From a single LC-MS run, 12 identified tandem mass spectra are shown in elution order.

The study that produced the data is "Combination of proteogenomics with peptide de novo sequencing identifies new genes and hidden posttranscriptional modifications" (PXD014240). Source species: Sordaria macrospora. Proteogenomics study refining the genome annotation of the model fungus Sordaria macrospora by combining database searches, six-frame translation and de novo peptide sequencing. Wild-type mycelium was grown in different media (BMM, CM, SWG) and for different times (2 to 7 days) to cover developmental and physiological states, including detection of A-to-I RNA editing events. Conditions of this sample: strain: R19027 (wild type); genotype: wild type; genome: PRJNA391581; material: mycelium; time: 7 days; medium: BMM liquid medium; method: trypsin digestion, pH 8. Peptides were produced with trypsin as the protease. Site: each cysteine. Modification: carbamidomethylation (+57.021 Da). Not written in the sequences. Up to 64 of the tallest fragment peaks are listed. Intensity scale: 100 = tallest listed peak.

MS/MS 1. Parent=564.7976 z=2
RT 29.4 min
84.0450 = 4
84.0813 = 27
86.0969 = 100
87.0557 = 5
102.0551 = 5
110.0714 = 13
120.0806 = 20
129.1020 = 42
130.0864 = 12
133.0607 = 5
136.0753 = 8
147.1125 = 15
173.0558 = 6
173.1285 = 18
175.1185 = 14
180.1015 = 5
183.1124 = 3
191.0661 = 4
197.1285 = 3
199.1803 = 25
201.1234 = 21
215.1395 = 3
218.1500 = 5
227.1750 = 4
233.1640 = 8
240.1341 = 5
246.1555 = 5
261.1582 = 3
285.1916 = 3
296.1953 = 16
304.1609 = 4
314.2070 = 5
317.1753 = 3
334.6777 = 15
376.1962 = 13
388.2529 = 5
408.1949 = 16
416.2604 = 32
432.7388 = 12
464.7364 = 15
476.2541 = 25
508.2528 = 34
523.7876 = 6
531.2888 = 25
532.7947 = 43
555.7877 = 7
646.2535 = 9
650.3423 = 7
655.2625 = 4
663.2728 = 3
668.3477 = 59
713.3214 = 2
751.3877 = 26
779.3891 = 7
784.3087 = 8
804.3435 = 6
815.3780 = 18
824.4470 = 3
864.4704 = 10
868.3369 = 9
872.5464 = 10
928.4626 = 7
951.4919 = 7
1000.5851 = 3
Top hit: ISLM(ox)HDGLAR
Assignment confidence: confident
Mods: oxidation on M4; From protein: 40S ribosomal protein S12 (SMACR_02194, A0A8S8ZUY9); Protein positions: 40-49
Peak identities:
| m/z | ion |
|---|---|
| 86.0969 | immonium L/I |
| 110.0714 | immonium H |
| 173.0558 | internal DG |
| 173.1285 | a2 |
| 175.1185 | y1 |
| 183.1124 | b2-H2O |
| 201.1234 | b2 |
| 246.1555 | y2 |
| 296.1953 | b3-H2O |
| 314.2070 | b3 |
| 334.6777 | y6 2+ |
| 376.1962 | y7-CH4SO 2+ |
| 408.1949 | y7 2+ |
| 416.2604 | y4 |
| 432.7388 | y8-CH4SO 2+ |
| 464.7364 | y8 2+ |
| 476.2541 | y9-CH4SO 2+ |
| 508.2528 | y9 2+ |
| 531.2888 | y5 |
| 532.7947 | precursor-CH4SO 2+ |
| 555.7877 | precursor-H2O 2+ |
| 650.3423 | y6-H2O |
| 668.3477 | y6 |
| 713.3214 | b6 |
| 751.3877 | y7-CH4SO |
| 815.3780 | y7 |
| 864.4704 | y8-CH4SO |
| 928.4626 | y8 |

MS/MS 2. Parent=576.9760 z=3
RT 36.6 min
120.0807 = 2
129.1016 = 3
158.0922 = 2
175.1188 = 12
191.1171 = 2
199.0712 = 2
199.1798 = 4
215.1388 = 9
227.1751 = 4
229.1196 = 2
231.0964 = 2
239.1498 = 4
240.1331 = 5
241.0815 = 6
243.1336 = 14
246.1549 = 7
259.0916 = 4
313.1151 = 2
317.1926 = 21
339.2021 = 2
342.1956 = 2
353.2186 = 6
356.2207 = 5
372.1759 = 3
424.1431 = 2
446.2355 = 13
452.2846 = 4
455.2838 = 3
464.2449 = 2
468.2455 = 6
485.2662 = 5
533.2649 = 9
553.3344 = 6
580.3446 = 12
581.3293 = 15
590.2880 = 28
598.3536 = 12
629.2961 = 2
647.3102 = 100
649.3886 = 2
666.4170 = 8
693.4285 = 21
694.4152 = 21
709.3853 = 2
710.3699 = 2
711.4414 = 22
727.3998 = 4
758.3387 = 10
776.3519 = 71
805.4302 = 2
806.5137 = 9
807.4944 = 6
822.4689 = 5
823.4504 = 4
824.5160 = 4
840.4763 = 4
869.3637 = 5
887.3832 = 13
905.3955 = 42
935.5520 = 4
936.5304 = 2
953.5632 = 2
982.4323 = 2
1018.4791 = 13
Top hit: QKVEIILEEGGSEAAR
Assignment confidence: confident
Mods: none; From protein: Maintenance of telomere capping protein 1 (SMACR_00555, A0A8S9A306); Protein positions: 568-583
Peak identities:
| m/z | ion |
|---|---|
| 120.0807 | b2-H2O 2+ |
| 158.0922 | y1-NH3 |
| 175.1188 | y1 |
| 199.1798 | internal II-CO |
| 215.1388 | internal EI-CO |
| 227.1751 | internal II |
| 229.1196 | internal VE |
| 231.0964 | internal EE-CO |
| 239.1498 | b2-H2O |
| 240.1331 | b2-NH3 |
| 241.0815 | internal EE-H2O |
| 243.1336 | internal EI |
| 246.1549 | y2 |
| 259.0916 | internal EE |
| 317.1926 | y3 |
| 339.2021 | b3-NH3 |
| 356.2207 | b6 2+ |
| 372.1759 | internal LEE |
| 446.2355 | y4 |
| 455.2838 | internal VEII |
| 468.2455 | b4-NH3 |
| 485.2662 | b4 |
| 533.2649 | y5 |
| 580.3446 | b5-H2O |
| 581.3293 | b5-NH3 |
| 590.2880 | y6 |
| 598.3536 | b5 |
| 629.2961 | y7-H2O |
| 647.3102 | y7 |
| 693.4285 | b6-H2O |
| 694.4152 | b6-NH3 |
| 711.4414 | b6 |
| 758.3387 | y8-H2O |
| 776.3519 | y8 |
| 806.5137 | b7-H2O |
| 807.4944 | b7-NH3 |
| 824.5160 | b7 |
| 887.3832 | y9-H2O |
| 905.3955 | y9 |
| 935.5520 | b8-H2O |
| 936.5304 | b8-NH3 |
| 953.5632 | b8 |
| 1018.4791 | y10 |

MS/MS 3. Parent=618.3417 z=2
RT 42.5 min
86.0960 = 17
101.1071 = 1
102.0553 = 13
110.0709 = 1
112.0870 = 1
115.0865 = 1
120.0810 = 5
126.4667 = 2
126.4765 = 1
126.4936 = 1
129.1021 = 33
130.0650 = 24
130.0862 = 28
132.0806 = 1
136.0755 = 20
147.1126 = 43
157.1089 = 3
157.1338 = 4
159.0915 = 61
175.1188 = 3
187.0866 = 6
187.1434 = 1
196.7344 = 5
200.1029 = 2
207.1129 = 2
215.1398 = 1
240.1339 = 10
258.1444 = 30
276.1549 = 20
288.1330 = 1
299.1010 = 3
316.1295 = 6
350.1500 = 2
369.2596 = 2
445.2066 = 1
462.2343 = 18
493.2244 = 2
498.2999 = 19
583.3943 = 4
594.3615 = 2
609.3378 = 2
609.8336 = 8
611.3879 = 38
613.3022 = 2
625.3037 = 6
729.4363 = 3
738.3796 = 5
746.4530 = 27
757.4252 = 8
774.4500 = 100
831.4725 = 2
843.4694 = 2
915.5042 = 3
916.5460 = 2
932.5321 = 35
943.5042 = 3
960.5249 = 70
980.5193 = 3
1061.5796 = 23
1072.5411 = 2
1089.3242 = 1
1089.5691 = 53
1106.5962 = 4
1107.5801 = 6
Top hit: RVLELYWEK
Assignment confidence: confident
Mods: none; From protein: RNB domain-containing protein (SMACR_07544, A0A8S8ZWR5); Protein positions: 1167-1175
Peak identities:
| m/z | ion |
|---|---|
| 86.0960 | immonium L/I |
| 101.1071 | immonium K |
| 102.0553 | immonium E |
| 112.0870 | immonium R-NH3 |
| 129.1021 | y1-H2O |
| 130.0862 | y1-NH3 |
| 136.0755 | immonium Y |
| 147.1126 | y1 |
| 159.0915 | immonium W |
| 258.1444 | y2-H2O |
| 276.1549 | y2 |
| 288.1330 | internal WE-CO |
| 316.1295 | internal WE |
| 350.1500 | internal YW |
| 369.2596 | b3 |
| 445.2066 | y3-NH3 |
| 462.2343 | y3 |
| 498.2999 | b4 |
| 583.3943 | a5 |
| 594.3615 | b5-NH3 |
| 609.3378 | precursor-H2O 2+ |
| 609.8336 | precursor-NH3 2+ |
| 611.3879 | b5 |
| 625.3037 | y4 |
| 738.3796 | y5 |
| 746.4530 | a6 |
| 757.4252 | b6-NH3 |
| 774.4500 | b6 |
| 932.5321 | a7 |
| 943.5042 | b7-NH3 |
| 960.5249 | b7 |
| 980.5193 | y7 |
| 1061.5796 | a8 |
| 1072.5411 | b8-NH3 |
| 1089.5691 | b8 |

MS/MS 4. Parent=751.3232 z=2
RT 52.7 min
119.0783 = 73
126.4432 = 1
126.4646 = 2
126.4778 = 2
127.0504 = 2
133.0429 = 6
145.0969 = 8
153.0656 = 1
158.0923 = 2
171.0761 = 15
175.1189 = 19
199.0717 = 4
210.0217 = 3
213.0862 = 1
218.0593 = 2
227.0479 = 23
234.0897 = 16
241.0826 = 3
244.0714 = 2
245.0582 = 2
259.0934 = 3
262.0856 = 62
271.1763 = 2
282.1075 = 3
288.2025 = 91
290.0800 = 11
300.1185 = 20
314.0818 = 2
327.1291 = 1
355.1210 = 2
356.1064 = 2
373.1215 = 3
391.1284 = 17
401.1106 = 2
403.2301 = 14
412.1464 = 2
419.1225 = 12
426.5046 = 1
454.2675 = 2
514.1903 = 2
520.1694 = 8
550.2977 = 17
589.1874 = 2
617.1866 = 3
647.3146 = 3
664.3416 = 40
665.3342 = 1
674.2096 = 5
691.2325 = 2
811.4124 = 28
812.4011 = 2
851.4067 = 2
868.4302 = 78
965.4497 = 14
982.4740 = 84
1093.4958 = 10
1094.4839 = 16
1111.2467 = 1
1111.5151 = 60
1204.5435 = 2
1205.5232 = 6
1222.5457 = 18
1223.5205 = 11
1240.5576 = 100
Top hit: TCEENGFNFDLR
Assignment confidence: confident
Mods: only the fixed ones; From protein: Methylenetetrahydrofolate dehydrogenase [NAD(+)] (SMACR_00239, A0A8S9A912); Protein positions: 108-119
Peak identities:
| m/z | ion |
|---|---|
| 133.0429 | immonium C(cam) |
| 158.0923 | y1-NH3 |
| 175.1189 | y1 |
| 234.0897 | a2 |
| 241.0826 | internal EE-H2O |
| 259.0934 | internal EE |
| 262.0856 | b2 |
| 271.1763 | y2-NH3 |
| 288.2025 | y2 |
| 290.0800 | internal CE |
| 373.1215 | b3-H2O |
| 391.1284 | b3 |
| 401.1106 | internal CEE-H2O |
| 403.2301 | y3 |
| 419.1225 | internal CEE |
| 520.1694 | b4 |
| 550.2977 | y4 |
| 617.1866 | b5-NH3 |
| 647.3146 | y5-NH3 |
| 664.3416 | y5 |
| 674.2096 | b6-NH3 |
| 691.2325 | b6 |
| 811.4124 | y6 |
| 851.4067 | y7-NH3 |
| 868.4302 | y7 |
| 965.4497 | y8-NH3 |
| 982.4740 | y8 |
| 1093.4958 | y9-H2O |
| 1094.4839 | y9-NH3 |
| 1111.5151 | y9 |
| 1222.5457 | y10-H2O |
| 1240.5576 | y10 |

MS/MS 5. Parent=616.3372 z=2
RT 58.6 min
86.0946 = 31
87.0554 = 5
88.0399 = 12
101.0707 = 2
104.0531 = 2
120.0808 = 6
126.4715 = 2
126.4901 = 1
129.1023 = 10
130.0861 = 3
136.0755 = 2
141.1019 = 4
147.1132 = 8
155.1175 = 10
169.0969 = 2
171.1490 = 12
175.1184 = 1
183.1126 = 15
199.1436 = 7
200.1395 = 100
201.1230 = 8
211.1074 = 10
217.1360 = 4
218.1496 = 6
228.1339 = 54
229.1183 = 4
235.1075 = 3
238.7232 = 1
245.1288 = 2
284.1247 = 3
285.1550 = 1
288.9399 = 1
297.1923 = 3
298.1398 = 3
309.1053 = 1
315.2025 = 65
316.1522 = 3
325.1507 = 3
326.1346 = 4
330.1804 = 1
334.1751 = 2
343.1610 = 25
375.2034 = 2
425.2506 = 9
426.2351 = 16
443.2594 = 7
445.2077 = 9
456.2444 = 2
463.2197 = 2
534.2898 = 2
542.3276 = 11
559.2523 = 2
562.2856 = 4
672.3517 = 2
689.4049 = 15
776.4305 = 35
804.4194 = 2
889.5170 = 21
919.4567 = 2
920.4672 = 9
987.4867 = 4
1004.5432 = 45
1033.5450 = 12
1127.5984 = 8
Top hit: NLDLSFVQPAK
Assignment confidence: confident
Mods: none; From protein: cystathionine gamma-synthase (SMACR_08318, A0A8S8ZR56); Protein positions: 161-171
Peak identities:
| m/z | ion |
|---|---|
| 86.0946 | immonium L/I |
| 87.0554 | a1 |
| 88.0399 | immonium D |
| 101.0707 | immonium Q |
| 120.0808 | immonium F |
| 129.1023 | y1-H2O |
| 130.0861 | y1-NH3 |
| 141.1019 | internal PA-CO |
| 147.1132 | y1 |
| 169.0969 | internal PA |
| 200.1395 | a2 |
| 201.1230 | y2-NH3 |
| 211.1074 | b2-NH3 |
| 218.1496 | y2 |
| 228.1339 | b2 |
| 229.1183 | internal LD |
| 235.1075 | internal SF |
| 297.1923 | y3-H2O |
| 298.1398 | internal DLS-H2O |
| 315.2025 | y3 |
| 316.1522 | internal DLS |
| 325.1507 | b3-H2O |
| 326.1346 | b3-NH3 |
| 334.1751 | internal SFV |
| 343.1610 | b3 |
| 375.2034 | internal FVQ |
| 425.2506 | y4-H2O |
| 426.2351 | y4-NH3 |
| 443.2594 | y4 |
| 456.2444 | b4 |
| 463.2197 | internal DLSF |
| 542.3276 | y5 |
| 689.4049 | y6 |
| 776.4305 | y7 |
| 889.5170 | y8 |
| 1004.5432 | y9 |

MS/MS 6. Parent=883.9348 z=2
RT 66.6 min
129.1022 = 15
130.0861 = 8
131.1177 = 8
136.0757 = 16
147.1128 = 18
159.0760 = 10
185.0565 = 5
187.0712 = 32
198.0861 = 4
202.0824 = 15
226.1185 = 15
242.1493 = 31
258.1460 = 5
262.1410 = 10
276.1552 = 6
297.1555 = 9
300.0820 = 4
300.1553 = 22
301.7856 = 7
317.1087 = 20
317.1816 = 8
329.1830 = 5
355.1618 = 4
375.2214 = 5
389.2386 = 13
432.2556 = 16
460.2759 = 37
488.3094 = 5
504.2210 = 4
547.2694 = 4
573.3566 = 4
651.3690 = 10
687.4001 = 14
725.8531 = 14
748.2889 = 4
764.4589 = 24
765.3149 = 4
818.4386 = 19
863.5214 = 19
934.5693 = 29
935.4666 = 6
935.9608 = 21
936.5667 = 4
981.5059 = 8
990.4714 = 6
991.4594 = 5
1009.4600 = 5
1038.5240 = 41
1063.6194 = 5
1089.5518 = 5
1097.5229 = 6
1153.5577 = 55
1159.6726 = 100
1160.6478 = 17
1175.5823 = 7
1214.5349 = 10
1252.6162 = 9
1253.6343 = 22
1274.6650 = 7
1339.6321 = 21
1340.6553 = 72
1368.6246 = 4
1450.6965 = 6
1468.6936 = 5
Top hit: GELQSVDGYMNIALEK
Assignment confidence: confident
Mods: none; From protein: U6 snRNA-associated Sm-like protein LSm6 (SMACR_04229, A0A8S8ZS89); Protein positions: 38-53
Peak identities:
| m/z | ion |
|---|---|
| 129.1022 | y1-H2O |
| 130.0861 | y1-NH3 |
| 136.0757 | immonium Y |
| 147.1128 | y1 |
| 159.0760 | a2 |
| 187.0712 | b2 |
| 258.1460 | y2-H2O |
| 276.1552 | y2 |
| 300.1553 | b3 |
| 329.1830 | internal LQS |
| 389.2386 | y3 |
| 460.2759 | y4 |
| 573.3566 | y5 |
| 687.4001 | y6 |
| 725.8531 | y13-NH3 2+ |
| 818.4386 | y7 |
| 981.5059 | y8 |
| 1038.5240 | y9 |
| 1153.5577 | y10 |
| 1252.6162 | y11 |
| 1450.6965 | y13-NH3 |

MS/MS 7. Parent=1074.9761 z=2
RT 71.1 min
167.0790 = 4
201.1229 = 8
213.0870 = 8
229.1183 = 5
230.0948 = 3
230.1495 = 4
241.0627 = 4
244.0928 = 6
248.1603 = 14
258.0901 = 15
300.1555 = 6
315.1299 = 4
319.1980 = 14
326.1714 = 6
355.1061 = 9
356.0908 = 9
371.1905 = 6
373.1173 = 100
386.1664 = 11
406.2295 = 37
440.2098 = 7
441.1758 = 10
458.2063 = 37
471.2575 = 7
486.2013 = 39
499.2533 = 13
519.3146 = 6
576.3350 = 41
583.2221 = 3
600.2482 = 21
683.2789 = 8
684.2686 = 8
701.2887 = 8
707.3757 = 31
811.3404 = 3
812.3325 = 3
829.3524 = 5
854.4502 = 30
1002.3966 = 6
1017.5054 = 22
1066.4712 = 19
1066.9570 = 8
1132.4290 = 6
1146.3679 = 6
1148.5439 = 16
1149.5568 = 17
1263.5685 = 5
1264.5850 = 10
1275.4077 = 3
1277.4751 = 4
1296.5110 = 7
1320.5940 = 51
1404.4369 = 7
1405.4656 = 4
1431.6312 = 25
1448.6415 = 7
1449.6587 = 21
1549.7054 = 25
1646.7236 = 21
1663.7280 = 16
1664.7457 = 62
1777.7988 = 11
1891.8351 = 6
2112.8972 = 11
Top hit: CPDINTQGDMYFMGLSATK
Assignment confidence: confident
Mods: only the fixed ones; From protein: Uncharacterized protein (SMACR_07760, A0A8S8ZPT6); Protein positions: 51-69
Peak identities:
| m/z | ion |
|---|---|
| 201.1229 | internal LS |
| 213.0870 | internal PD |
| 229.1183 | internal DI |
| 230.0948 | a2 |
| 230.1495 | y2-H2O |
| 248.1603 | y2 |
| 258.0901 | b2 |
| 319.1980 | y3 |
| 326.1714 | internal PDI |
| 355.1061 | b3-H2O |
| 373.1173 | b3 |
| 406.2295 | y4 |
| 458.2063 | a4 |
| 486.2013 | b4 |
| 519.3146 | y5 |
| 576.3350 | y6 |
| 583.2221 | b5-NH3 |
| 600.2482 | b5 |
| 683.2789 | b6-H2O |
| 684.2686 | b6-NH3 |
| 701.2887 | b6 |
| 707.3757 | y7 |
| 811.3404 | b7-H2O |
| 812.3325 | b7-NH3 |
| 829.3524 | b7 |
| 854.4502 | y8 |
| 1017.5054 | y9 |
| 1066.4712 | precursor-NH3 2+ |
| 1132.4290 | b10 |
| 1148.5439 | y10 |
| 1149.5568 | y10 isotope |
| 1263.5685 | y11 |
| 1277.4751 | b11-H2O |
| 1320.5940 | y12 |
| 1431.6312 | y13-NH3 |
| 1448.6415 | y13 |
| 1549.7054 | y14 |
| 1646.7236 | y15-NH3 |
| 1663.7280 | y15 |
| 1891.8351 | y17 |

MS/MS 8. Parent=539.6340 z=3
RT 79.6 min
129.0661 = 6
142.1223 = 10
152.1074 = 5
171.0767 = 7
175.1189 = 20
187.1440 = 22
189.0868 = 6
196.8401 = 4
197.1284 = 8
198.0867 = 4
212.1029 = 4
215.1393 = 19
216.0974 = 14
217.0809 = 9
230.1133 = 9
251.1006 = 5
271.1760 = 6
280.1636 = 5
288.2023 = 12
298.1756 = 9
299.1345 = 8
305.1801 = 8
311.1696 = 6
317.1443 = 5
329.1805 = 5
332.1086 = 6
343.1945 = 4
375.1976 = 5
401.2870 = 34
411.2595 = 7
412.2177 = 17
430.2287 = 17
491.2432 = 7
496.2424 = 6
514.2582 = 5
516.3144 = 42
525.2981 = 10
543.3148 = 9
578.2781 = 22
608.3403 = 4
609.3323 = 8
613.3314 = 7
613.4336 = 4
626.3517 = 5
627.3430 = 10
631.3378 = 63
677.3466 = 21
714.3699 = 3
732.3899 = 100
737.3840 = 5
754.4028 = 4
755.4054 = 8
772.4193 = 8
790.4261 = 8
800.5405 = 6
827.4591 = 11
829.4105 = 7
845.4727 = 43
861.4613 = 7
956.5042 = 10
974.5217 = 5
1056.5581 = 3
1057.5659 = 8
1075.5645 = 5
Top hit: LTNTLTQLTDDILR
Assignment confidence: confident
Mods: none; From protein: Uncharacterized protein (SMACR_02488, A0A8S8ZMZ2); Protein positions: 122-135
Peak identities:
| m/z | ion |
|---|---|
| 175.1189 | y1 |
| 187.1440 | a2 |
| 197.1284 | b2-H2O |
| 198.0867 | internal TN-H2O |
| 212.1029 | internal TQ-H2O |
| 215.1393 | b2 |
| 216.0974 | internal TN |
| 230.1133 | internal TQ |
| 271.1760 | y2-NH3 |
| 288.2023 | y2 |
| 299.1345 | internal TNT-H2O |
| 311.1696 | b3-H2O |
| 317.1443 | internal TNT |
| 329.1805 | b3 |
| 332.1086 | internal TDD |
| 343.1945 | internal LTQ |
| 401.2870 | y3 |
| 412.2177 | b4-H2O |
| 430.2287 | b4 |
| 516.3144 | y4 |
| 525.2981 | b5-H2O |
| 543.3148 | b5 |
| 613.3314 | y5-H2O |
| 626.3517 | b6-H2O |
| 631.3378 | y5 |
| 714.3699 | y6-H2O |
| 732.3899 | y6 |
| 754.4028 | b7-H2O |
| 772.4193 | b7 |
| 827.4591 | y7-H2O |
| 845.4727 | y7 |
| 956.5042 | y8-NH3 |
| 1056.5581 | y9-H2O |
Likely interfering peptide: TDPTVIMAIVSADGTK [z=3] - b2 217.0809, y3 305.1801, y5 491.2432, y6 578.2781, y7 677.3466, y8 790.4261, b8 829.4105, y9 861.4613

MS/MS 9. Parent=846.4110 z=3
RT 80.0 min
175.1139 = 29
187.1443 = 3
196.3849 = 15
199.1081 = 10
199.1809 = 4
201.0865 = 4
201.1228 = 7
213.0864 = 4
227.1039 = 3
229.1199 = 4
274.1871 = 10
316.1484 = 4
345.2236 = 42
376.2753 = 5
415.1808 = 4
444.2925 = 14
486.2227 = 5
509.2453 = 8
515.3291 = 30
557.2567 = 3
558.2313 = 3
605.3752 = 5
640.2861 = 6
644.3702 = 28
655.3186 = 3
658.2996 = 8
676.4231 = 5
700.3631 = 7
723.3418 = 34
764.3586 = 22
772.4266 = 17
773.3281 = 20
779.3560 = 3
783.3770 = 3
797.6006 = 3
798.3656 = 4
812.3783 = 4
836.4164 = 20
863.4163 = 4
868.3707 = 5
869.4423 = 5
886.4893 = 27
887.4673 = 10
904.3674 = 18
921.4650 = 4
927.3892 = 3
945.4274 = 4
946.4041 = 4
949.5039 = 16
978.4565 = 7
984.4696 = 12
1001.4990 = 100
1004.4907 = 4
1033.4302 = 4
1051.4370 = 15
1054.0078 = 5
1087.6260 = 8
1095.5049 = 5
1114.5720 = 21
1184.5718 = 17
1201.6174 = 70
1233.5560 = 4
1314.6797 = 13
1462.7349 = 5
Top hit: ATPTSEAATDMFLSLDNQEAVAVR
Assignment confidence: confident
Mods: none; From protein: Importin N-terminal domain-containing protein (SMACR_03526, A0A8S9A677); Protein positions: 80-103
Peak identities:
| m/z | ion |
|---|---|
| 199.1081 | internal TP |
| 201.0865 | internal EA |
| 201.1228 | internal LS |
| 229.1199 | internal LD |
| 274.1871 | y2 |
| 316.1484 | internal SLD |
| 345.2236 | y3 |
| 415.1808 | internal PTSE |
| 444.2925 | y4 |
| 515.3291 | y5 |
| 557.2567 | internal PTSEAA |
| 640.2861 | b7-H2O |
| 644.3702 | y6 |
| 658.2996 | b7 |
| 772.4266 | y7 |
| 812.3783 | b9-H2O |
| 869.4423 | y8-NH3 |
| 927.3892 | b10-H2O |
| 945.4274 | b10 |
| 984.4696 | y9-NH3 |
| 1001.4990 | y9 |
| 1114.5720 | y10 |
| 1184.5718 | y11-NH3 |
| 1201.6174 | y11 |
| 1314.6797 | y12 |

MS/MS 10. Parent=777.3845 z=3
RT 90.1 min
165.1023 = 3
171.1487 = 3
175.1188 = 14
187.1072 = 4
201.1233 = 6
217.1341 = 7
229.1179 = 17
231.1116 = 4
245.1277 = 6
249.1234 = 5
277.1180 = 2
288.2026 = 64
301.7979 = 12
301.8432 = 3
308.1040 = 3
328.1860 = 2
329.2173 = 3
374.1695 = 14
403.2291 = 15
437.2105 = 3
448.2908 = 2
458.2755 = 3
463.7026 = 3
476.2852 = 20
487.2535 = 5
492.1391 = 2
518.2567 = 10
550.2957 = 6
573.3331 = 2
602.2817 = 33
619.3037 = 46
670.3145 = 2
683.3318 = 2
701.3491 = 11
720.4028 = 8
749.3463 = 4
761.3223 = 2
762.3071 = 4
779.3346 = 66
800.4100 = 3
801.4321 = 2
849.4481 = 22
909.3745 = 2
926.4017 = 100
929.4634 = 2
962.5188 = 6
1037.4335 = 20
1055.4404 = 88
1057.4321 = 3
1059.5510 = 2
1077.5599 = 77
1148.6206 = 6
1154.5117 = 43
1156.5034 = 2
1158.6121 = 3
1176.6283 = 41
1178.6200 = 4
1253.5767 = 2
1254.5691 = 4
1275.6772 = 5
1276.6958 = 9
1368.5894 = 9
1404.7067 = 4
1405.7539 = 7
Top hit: KVTFPFELDVVEFCTDDLR
Assignment confidence: confident
Mods: only the fixed ones; From protein: Ubiquitin carboxyl-terminal hydrolase (SMACR_06800, A0A8S8ZPZ3); Protein positions: 334-352
Peak identities:
| m/z | ion |
|---|---|
| 175.1188 | y1 |
| 201.1233 | internal VT |
| 217.1341 | internal FP-CO |
| 229.1179 | internal LD |
| 231.1116 | internal TF-H2O |
| 245.1277 | internal FP |
| 249.1234 | internal TF |
| 277.1180 | internal FE |
| 288.2026 | y2 |
| 308.1040 | internal FC |
| 328.1860 | internal LDV |
| 329.2173 | b3 |
| 374.1695 | internal PFE |
| 403.2291 | y3 |
| 448.2908 | a4 |
| 458.2755 | b4-H2O |
| 463.7026 | y7 2+ |
| 476.2852 | b4 |
| 487.2535 | internal PFEL |
| 492.1391 | internal CTDD |
| 518.2567 | y4 |
| 573.3331 | b5 |
| 602.2817 | y5-NH3 |
| 619.3037 | y5 |
| 701.3491 | internal PFELDV |
| 720.4028 | b6 |
| 761.3223 | y6-H2O |
| 762.3071 | y6-NH3 |
| 779.3346 | y6 |
| 849.4481 | b7 |
| 909.3745 | y7-NH3 |
| 926.4017 | y7 |
| 962.5188 | b8 |
| 1037.4335 | y8-H2O |
| 1055.4404 | y8 |
| 1059.5510 | b9-H2O |
| 1077.5599 | b9 |
| 1154.5117 | y9 |
| 1158.6121 | b10-H2O |
| 1176.6283 | b10 |
| 1253.5767 | y10 |
| 1368.5894 | y11 |

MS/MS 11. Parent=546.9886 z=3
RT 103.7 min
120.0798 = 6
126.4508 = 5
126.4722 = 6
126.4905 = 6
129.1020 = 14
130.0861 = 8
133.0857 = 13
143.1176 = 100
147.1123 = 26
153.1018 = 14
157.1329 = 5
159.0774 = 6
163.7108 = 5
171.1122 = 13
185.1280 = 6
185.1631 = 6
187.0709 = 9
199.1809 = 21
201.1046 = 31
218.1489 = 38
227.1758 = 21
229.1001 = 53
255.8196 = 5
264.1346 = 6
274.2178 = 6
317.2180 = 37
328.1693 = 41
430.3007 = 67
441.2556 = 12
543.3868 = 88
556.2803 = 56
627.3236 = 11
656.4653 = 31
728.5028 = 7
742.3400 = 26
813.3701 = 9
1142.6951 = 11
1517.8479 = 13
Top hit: GIPMVLDADALLLVAK
Assignment confidence: fairly confident
Mods: none; From protein: ATP-dependent (S)-NAD(P)H-hydrate dehydratase (SMACR_05960, A0A8S8ZX70); Protein positions: 191-206
Peak identities:
| m/z | ion |
|---|---|
| 129.1020 | y1-H2O |
| 130.0861 | y1-NH3 |
| 143.1176 | a2 |
| 147.1123 | y1 |
| 153.1018 | b2-H2O |
| 157.1329 | internal AL-CO |
| 159.0774 | internal DA-CO |
| 171.1122 | b2 |
| 185.1280 | internal AL |
| 187.0709 | internal DA |
| 199.1809 | internal LL-CO |
| 201.1046 | internal PM-CO |
| 218.1489 | y2 |
| 227.1758 | internal LL |
| 229.1001 | internal PM |
| 317.2180 | y3 |
| 328.1693 | internal PMV |
| 430.3007 | y4 |
| 543.3868 | y5 |
| 556.2803 | internal PMVLD |
| 656.4653 | y6 |

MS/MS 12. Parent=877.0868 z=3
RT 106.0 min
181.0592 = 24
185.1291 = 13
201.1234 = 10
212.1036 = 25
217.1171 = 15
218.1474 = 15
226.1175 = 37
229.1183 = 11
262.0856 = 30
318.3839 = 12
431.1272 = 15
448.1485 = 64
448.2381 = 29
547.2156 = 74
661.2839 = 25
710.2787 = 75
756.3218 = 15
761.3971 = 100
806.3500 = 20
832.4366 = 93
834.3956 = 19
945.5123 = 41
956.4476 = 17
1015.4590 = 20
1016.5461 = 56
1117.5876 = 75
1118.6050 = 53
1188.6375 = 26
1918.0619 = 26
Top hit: NM(ox)ADVYPSLSEM(ox)AATALAALEEATK
Assignment confidence: fairly confident
Mods: oxidation on M2 and oxidation on M12; From protein: Alkaline phosphatase (SMACR_01952, A0A8S8ZLL2); Protein positions: 310-334
Peak identities:
| m/z | ion |
|---|---|
| 185.1291 | internal AL |
| 201.1234 | internal SL |
| 262.0856 | b2 |
| 431.1272 | b4-NH3 |
| 448.1485 | b4 |
| 448.2381 | y4 |
| 547.2156 | b5 |
| 661.2839 | internal PSLSEM(ox) |
| 710.2787 | b6 |
| 761.3971 | y7 |
| 832.4366 | y8 |
| 945.5123 | y9 |
| 1016.5461 | y10 |
| 1117.5876 | y11 |
| 1188.6375 | y12 |